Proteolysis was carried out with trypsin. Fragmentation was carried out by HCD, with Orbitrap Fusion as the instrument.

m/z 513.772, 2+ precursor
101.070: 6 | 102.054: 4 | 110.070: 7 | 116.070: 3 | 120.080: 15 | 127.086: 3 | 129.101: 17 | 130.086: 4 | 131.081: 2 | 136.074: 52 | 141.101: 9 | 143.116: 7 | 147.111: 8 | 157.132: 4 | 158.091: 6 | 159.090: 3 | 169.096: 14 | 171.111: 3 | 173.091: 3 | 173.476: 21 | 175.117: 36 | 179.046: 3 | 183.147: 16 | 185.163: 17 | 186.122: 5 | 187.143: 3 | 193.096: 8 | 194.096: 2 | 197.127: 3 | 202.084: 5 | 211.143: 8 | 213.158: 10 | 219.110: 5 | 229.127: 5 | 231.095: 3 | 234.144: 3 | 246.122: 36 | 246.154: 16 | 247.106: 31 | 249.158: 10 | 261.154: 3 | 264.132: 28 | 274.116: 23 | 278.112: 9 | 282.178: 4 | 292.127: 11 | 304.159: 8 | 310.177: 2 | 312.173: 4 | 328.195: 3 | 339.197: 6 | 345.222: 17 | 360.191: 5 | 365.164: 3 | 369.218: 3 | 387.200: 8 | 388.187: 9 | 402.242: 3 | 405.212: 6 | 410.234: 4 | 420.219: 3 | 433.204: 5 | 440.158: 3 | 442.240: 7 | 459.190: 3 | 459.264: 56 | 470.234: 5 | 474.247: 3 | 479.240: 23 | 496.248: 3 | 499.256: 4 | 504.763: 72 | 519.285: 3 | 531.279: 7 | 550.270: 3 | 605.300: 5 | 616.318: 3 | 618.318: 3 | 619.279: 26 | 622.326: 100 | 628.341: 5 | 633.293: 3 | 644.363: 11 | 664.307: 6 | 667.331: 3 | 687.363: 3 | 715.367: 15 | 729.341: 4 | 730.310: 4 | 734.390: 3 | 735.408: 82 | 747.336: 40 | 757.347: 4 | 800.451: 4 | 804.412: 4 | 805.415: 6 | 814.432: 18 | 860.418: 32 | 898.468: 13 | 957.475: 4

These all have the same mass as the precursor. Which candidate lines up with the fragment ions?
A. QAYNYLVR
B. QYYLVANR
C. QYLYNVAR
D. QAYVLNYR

Pick C, QYLYNVAR.

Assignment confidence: 99%
Ions assigned: a1 101.070 | immonium Y 136.074 | VA-CO internal 143.116 | y1-NH3 158.091 | VA internal 171.111 | y1 175.117 | y2-NH3 229.127 | y2 246.154 | a2 264.132 | b2-H2O 274.116 | YN internal 278.112 | b2 292.127 | y3-NH3 328.195 | y3 345.222 | b3-H2O 387.200 | b3-NH3 388.187 | b3 405.212 | y4-NH3 442.240 | y4 459.264 | p-H2O++ 504.763 | y5-NH3 605.300 | y5 622.326 | b5-H2O 664.307 | y6 735.408 | y7 898.468